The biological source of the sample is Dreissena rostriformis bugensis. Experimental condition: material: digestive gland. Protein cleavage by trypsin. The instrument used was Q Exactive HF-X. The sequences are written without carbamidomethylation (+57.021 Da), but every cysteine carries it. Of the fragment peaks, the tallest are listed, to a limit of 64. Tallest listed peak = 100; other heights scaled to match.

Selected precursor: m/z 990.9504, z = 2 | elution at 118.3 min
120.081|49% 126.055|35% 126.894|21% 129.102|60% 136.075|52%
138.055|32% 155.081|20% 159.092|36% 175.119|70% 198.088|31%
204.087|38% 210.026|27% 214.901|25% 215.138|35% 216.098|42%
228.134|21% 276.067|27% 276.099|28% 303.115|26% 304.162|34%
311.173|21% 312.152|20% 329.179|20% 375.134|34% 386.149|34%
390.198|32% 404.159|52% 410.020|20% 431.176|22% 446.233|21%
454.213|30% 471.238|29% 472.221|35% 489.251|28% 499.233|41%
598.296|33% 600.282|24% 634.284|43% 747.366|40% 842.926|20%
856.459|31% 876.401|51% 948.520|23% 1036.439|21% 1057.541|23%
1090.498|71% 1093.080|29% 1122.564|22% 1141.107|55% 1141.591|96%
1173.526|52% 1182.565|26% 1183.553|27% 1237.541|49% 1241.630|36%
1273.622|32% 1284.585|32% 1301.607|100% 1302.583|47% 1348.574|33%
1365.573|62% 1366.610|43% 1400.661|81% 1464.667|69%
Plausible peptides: {"GMNTLVQM[Oxidation]VDELSNEER": "99%"}
Modifications: oxidation on M8
Calculated mass: 1979.8928 Da
Matched intensity: 37%
Bonds covered: 11 of 16
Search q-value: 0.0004
Marked peaks: {"175.119": "y1", "304.162": "y2", "634.284": "y5", "747.366": "y6", "876.401": "y7", "1090.498": "y9", "1237.541": "y10", "1365.573": "y11", "1464.667": "y12", "303.115": "b3", "404.159": "b4", "1301.607": "y11-CH4SO", "1348.574": "y11-NH3", "1400.661": "y12-CH4SO", "386.149": "b4-H2O", "499.233": "b5-H2O", "598.296": "b6-H2O"}